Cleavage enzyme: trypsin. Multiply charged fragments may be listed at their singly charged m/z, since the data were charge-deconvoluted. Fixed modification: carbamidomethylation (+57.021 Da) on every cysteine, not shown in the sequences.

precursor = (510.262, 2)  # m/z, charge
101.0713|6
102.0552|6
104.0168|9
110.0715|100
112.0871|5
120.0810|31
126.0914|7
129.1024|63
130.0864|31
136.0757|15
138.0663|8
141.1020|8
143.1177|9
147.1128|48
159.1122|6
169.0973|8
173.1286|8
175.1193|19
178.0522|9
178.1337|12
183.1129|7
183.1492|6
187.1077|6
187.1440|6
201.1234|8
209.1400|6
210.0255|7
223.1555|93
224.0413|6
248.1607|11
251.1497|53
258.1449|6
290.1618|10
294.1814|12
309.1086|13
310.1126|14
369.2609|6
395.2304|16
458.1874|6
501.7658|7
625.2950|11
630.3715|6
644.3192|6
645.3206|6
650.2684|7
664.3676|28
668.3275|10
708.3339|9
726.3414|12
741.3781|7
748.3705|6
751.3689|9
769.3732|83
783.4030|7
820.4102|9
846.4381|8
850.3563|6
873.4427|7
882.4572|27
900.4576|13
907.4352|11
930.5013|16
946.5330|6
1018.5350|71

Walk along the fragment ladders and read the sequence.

The uncharged mass of the precursor at m/z 510.262 (2+) is 1018.509 Da.

The y ladder begins at 19.018 (water plus a proton) and is read from the C-terminus:
y1 147.1128: +128.0950 = K
y2 294.1814: +147.0686 = F
y3 395.2304: +101.0490 = T
y ion 668.3275: +273.0971 = a gap that may be C(+57.02) + L/I, or S + W (this step gives no order)
y ion 769.3732: +101.0457 = T
y ion 882.4572: +113.0840 = L/I
Step from the final y ion to the whole peptide (MH+): 137.06 = H

b series, N-terminal residue first, counted from a proton (1.007):
b2 251.1497: +250.1424 = a gap that may be H + L/I (this step gives no order)
b ion 625.2950: +374.1453 = residues left unassigned
b ion 726.3414: +101.0464 = T
The last b ion falls 275.16 short of MH+ minus water, which corresponds to a gap that may be F + K (this step gives no order)

These steps get as far as HLT<273.0971>TFK, leaving the gaps open. L is written for L/I.

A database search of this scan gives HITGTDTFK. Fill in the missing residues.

273.0971 Da is GTD, whose residues add up to 273.096.
The peptide's calculated mass is 1018.508 Da.

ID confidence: 0.99
Assignments:
ion	m/z
y(1)	147.1128
y(2)	294.1814
y(3)	395.2304
y(6)	668.3275
y(7)	769.3732
y(8)	882.4572
b(2)	251.1497
b(6)	625.2950
b(7)	726.3414
y(1)-H2O	129.1024
y(1)-NH3	130.0864
y(7)-H2O	751.3689
b(7)-H2O	708.3339
a(2)	223.1555
imm(H)	110.0715
imm(F)	120.0810